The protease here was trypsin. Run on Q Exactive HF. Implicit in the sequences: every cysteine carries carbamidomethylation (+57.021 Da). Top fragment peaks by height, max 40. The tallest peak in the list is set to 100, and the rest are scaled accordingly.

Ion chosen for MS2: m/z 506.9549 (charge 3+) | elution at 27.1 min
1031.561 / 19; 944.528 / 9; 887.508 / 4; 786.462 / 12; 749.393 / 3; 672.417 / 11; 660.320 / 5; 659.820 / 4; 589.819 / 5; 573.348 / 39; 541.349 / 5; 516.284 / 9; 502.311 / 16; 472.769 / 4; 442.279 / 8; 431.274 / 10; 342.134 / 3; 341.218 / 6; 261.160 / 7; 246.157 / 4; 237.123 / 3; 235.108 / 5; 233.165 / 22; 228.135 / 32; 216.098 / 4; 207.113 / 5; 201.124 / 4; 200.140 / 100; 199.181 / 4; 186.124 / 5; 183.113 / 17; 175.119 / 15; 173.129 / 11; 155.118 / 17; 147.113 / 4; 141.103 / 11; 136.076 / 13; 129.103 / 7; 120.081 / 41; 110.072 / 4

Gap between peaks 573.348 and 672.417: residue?
A difference of 99.069 is observed; it matches valine (V), residue mass 99.068.

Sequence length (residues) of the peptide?
15 residues in total.

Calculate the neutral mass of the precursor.
The neutral mass is 1517.843 Da, from (m/z − 1.00728) × 3.

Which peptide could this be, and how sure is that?
NILFSGTNVAAGKAR
Posterior probability: 99%

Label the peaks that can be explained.
175.119: y1+ +R, 246.157: y2+ +A, 431.274: y4+ +GK, 502.311: y5+ +A, 573.348: y6+ +A, 672.417: y7+ +V, 786.462: y8+ +N, 887.508: y9+ +T, 944.528: y10+ +G, 472.769: y10++, 1031.561: y11+ +S, 516.284: y11++, 589.819: y12++ +F, 228.135: b2+ +NI, 341.218: b3+ +L, 200.140: a2+, 186.124: internal-GK, 207.113: internal-FS-CO, 216.098: internal-TN, 233.165: internal-LF-CO, 235.108: internal-FS, 261.160: internal-LF, 120.081: immonium F